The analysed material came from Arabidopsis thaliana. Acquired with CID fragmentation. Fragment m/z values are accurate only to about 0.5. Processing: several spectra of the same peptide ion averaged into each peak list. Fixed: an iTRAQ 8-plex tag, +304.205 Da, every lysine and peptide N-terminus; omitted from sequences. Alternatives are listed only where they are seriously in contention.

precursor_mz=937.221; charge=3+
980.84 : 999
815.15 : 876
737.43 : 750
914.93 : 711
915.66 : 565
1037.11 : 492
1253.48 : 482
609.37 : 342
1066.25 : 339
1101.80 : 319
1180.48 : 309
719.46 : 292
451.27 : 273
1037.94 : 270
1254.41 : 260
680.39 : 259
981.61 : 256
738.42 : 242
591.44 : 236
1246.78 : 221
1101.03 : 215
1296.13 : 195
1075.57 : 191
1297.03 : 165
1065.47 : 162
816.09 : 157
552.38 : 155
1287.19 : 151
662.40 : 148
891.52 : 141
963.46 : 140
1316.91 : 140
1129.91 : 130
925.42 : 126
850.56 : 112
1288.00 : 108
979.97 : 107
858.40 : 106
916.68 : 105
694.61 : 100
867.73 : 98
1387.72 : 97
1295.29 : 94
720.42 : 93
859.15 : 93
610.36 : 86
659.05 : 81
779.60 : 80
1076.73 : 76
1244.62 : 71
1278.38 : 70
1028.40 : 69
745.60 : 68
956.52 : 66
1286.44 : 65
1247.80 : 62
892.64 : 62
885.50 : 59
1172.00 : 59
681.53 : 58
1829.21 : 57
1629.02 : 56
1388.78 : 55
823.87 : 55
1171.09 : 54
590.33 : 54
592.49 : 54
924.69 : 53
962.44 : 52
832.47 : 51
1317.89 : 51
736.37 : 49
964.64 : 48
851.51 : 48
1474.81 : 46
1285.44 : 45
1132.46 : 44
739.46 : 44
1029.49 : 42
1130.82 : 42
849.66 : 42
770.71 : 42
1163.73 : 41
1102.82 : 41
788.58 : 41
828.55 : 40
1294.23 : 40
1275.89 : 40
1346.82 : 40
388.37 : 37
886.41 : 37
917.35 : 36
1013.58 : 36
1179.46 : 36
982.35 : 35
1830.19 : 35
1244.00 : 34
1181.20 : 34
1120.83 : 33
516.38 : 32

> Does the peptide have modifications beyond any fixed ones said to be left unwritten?
No, none to report.

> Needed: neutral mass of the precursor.
2808.641 Da, from (m/z − 1.00728) × 3.

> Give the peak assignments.
| m/z | ion |
|---|---|
| 451.27 | y1 |
| 552.38 | y2 |
| 590.33 | b3 |
| 591.44 | y3-18 |
| 592.49 | y3-18 13C |
| 609.37 | y3 |
| 610.36 | y3 13C |
| 659.05 | b11^2+ |
| 662.40 | y4-18 |
| 680.39 | y4 |
| 681.53 | y4 13C |
| 694.61 | b12^2+ |
| 719.46 | y5-18 |
| 737.43 | y5 |
| 738.42 | y5 13C |
| 779.60 | b14-18^2+ |
| 788.58 | b14^2+ |
| 815.15 | b15-18^2+ |
| 823.87 | b15^2+ |
| 832.47 | y6-18 |
| 850.56 | y6 |
| 851.51 | y6 13C |
| 858.40 | b16-18^2+ |
| 867.73 | b16^2+ |
| 891.52 | b6 |
| 892.64 | b6 13C |
| 914.93 | b17-18^2+ |
| 924.69 | y17^2+ |
| 962.44 | b7 |
| 963.46 | y7 |
| 964.64 | y7 13C |
| 980.84 | b18^2+ |
| 1037.11 | b19^2+ |
| 1065.47 | b20^2+ |
| 1075.57 | b8 |
| 1101.03 | b21^2+ |
| 1129.91 | b22^2+ |
| 1163.73 | y9 |
| 1171.09 | b23-18^2+ |
| 1180.48 | b23^2+ |
| 1387.72 | b12 |
| 1388.78 | b12 13C |
| 1474.81 | b13 |

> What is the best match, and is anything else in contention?
ADVSTIALGIAASTASIILGAGTK (high)

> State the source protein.
ATP-dependent Clp protease proteolytic subunit 4, chloroplastic (CLPP4, Q94B60), residues 146 to 169.